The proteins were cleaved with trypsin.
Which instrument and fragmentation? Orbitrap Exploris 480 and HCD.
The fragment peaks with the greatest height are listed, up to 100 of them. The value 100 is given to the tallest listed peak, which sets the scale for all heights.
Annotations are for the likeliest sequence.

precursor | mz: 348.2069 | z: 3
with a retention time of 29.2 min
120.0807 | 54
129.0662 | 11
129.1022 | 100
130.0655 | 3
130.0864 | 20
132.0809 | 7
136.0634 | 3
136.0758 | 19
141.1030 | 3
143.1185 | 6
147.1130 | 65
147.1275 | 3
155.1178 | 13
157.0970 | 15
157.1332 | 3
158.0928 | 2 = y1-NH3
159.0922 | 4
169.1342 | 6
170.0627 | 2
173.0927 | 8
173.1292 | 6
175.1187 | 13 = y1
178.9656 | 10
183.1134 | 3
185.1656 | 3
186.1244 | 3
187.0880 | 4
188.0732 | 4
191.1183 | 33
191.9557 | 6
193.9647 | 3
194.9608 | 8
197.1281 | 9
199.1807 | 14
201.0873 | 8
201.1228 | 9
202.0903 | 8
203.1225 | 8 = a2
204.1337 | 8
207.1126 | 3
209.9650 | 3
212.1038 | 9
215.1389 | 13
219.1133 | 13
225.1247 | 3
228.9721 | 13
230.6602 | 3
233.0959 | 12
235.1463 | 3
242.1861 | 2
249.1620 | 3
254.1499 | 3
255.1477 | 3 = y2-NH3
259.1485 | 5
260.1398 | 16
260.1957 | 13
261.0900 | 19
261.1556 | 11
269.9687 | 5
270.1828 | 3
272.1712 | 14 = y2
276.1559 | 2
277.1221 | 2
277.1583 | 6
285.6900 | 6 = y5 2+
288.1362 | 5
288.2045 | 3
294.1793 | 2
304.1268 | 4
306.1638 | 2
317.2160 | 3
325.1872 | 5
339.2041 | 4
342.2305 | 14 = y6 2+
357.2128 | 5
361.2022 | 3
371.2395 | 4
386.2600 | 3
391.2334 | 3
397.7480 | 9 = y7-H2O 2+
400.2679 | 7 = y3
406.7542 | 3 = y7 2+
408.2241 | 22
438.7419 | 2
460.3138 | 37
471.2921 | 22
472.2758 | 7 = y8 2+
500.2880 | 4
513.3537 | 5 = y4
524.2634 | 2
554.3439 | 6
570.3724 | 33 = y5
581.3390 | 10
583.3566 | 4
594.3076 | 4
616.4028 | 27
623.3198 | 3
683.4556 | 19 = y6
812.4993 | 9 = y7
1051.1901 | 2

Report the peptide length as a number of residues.
It contains 9 residues.

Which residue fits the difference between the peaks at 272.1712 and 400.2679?
The difference is 128.0967, which corresponds to lysine (K), residue mass 128.0950.

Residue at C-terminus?
Arginine, i.e. R.

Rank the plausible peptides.
  VMEIGLKPR: almost certain, 99%

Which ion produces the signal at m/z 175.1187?
m/z: 175.1187 | Ion: y1 | Description: the last residue (R), charge 1+

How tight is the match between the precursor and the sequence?
The expected m/z is 348.2074, making the error -1.5 ppm.